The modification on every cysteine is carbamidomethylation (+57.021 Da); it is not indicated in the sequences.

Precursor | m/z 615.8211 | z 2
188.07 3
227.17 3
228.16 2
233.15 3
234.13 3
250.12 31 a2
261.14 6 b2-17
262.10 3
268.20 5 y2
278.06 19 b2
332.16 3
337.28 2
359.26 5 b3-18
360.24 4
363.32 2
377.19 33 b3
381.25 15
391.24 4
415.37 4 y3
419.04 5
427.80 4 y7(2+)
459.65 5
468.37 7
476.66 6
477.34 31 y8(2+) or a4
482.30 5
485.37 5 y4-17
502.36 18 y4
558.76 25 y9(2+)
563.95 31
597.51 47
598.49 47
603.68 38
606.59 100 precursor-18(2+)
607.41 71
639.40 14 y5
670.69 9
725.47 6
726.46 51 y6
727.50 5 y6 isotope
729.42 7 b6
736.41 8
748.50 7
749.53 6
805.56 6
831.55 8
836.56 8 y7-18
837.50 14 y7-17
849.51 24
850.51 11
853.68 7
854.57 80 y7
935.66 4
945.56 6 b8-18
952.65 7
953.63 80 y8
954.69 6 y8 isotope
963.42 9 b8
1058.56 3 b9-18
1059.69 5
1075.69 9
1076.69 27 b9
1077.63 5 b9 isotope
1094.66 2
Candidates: {"NYVQSHSFIK(+8.01)": "99%"}
Precursor mass error: -0.6 ppm
Backbone bonds with an ion: 9 of 9
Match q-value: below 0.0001
Neutral mass: 1229.628 Da
Residues whose order the peaks leave open: none

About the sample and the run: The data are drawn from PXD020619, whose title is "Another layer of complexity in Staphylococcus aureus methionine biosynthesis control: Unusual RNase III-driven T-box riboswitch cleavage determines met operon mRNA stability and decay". The sample was sourced from Staphylococcus aureus subsp. aureus str. Newman. The sample: strain: Newman; material: cells; medium: chemically defined medium without methionine; treatment: methionine addition after methionine deprivation; dose: 10 mM methionine. The proteins underwent trypsin digestion. Expect fragment mass errors of up to 0.5 m/z.